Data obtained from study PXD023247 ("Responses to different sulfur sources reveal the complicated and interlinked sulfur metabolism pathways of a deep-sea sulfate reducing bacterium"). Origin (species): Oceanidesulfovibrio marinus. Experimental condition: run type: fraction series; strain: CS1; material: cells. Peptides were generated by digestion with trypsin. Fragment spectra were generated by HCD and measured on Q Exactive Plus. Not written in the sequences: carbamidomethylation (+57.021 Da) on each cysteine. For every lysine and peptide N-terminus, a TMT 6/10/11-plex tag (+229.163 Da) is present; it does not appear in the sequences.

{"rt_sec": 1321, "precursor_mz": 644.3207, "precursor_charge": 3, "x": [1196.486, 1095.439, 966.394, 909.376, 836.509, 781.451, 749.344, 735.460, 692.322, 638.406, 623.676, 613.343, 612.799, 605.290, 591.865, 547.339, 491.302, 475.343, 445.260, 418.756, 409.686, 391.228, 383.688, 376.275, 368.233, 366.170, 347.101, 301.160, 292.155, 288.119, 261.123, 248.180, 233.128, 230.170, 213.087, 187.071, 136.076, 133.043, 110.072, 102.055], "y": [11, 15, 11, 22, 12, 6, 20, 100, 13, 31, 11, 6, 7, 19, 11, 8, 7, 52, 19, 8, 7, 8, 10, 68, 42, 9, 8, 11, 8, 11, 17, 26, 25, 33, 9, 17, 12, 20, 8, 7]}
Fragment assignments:
mz,ion
376.275,y(1)
475.343,y(2)
638.406,y(3)
735.460,y(4)
368.233,y(4)²⁺
836.509,y(5)
418.756,y(5)²⁺
445.260,b(3)
605.290,b(4)
692.322,b(5)
749.344,b(6)
909.376,b(7)
966.394,b(8)
1095.439,b(9)
1196.486,b(10)
187.071,GE internal
233.128,PY-CO internal
261.123,PY internal
288.119,GET internal
347.101,CGE internal
102.055,imm E
133.043,imm C(cam)
136.076,imm Y
230.170,whole tag
Peptide: SGACSGCGETPYVK (0.99)
PTMs: only the fixed ones
Chemical formula: C75[13C]8H133N19[15N]2O27S2
Theoretical neutral mass: 1929.9330 Da
Mass error: +3.7 ppm
Cleavages seen: 11 of 13
Organism: Oceanidesulfovibrio marinus
Measured neutral mass: 1929.940 Da
Peptide ends: one end was not made by the enzyme